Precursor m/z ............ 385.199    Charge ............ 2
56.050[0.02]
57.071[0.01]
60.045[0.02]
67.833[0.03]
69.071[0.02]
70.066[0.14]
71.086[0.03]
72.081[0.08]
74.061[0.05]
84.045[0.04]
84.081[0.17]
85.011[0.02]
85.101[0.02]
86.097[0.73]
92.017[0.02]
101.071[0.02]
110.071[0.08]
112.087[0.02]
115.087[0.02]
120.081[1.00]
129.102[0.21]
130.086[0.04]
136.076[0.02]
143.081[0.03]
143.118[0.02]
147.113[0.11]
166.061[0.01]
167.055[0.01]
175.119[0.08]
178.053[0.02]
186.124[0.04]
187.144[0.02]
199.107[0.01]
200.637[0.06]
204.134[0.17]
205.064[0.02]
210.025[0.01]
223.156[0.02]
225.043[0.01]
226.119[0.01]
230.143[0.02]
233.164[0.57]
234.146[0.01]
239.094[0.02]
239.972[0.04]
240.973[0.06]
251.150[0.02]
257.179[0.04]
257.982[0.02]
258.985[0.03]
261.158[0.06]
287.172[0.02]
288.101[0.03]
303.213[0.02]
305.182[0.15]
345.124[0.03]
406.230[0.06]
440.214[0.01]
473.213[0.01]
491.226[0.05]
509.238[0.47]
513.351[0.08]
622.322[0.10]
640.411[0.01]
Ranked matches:
1) FICTTGK [high]
Formula: C34H56N8O10S; Theoretical neutral mass: 768.3840 Da
Explained peaks: {"imm(T)": 74.061, "imm(K-NH3)": 84.081, "imm(L/I)": 86.097, "imm(F)": 120.081, "y1-H2O+": 129.102, "y1-NH3+": 130.086, "y1+": 147.113, "y2-H2O+": 186.124, "y2+": 204.134, "int. CT": 205.064, "a2+": 233.164, "b2+": 261.158, "y3-H2O+": 287.172, "y3+": 305.182, "y4+": 406.230, "y5-H2O+": 491.226, "y5+": 509.238, "y6+": 622.322}

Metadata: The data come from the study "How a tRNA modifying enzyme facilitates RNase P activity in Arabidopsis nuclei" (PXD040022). The sample was prepared from Nicotiana benthamiana. The study examines protein partners of Arabidopsis nuclear RNase P and RNase Z, focusing on the tRNA methyltransferase TRM1A. Tagged Arabidopsis TRM1A (CFP-HA) was transiently expressed in Nicotiana benthamiana leaves, alone or together with FLAG-tagged nuclear RNase Z (TRZ3), and co-purifying proteins were identified by immunoprecipitation and mass spectrometry in triplicate. Sample conditions: material: leaves; extract: immunoprecipitation. Proteolytic enzyme: trypsin. MS instrument: Q Exactive.